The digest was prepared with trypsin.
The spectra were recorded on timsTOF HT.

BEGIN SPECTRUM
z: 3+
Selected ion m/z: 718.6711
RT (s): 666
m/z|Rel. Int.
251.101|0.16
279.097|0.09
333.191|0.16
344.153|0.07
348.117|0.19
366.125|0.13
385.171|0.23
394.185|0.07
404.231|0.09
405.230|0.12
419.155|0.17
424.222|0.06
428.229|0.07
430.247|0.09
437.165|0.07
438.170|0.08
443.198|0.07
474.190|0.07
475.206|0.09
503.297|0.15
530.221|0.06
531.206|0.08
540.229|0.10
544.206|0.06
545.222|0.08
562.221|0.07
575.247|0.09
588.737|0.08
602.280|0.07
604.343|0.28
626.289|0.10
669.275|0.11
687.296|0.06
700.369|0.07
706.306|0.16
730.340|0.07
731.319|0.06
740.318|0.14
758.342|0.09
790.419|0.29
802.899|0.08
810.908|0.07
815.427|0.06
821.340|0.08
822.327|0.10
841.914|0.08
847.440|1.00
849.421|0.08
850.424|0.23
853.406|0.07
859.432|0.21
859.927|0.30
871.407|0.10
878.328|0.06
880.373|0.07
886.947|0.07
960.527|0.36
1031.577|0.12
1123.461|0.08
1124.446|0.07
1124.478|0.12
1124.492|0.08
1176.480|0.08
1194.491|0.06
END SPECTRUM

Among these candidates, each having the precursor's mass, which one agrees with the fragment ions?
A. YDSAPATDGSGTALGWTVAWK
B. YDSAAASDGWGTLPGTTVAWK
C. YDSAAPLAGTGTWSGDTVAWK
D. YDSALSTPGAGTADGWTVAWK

A fits best. The b and y ion matches total 18 for A, 8 for B, 8 for C and 12 for D.

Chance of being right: 0.99
Annotated peaks:
mz,ion
251.101,a2
279.097,b2
333.191,y2
348.117,b3-H2O
366.125,b3
385.171,internal PATD
404.231,y3
419.155,b4-H2O
424.222,y7++
428.229,internal ALGW
437.165,b4
503.297,y4
604.343,y5
706.306,b7
790.419,y6
810.908,y16++
821.340,b8
847.440,y7
850.424,y17-H2O++
859.432,y17++
859.927,y17++ iso1
960.527,y8
1031.577,y9
1123.461,b12
1176.480,b13-H2O
1194.491,b13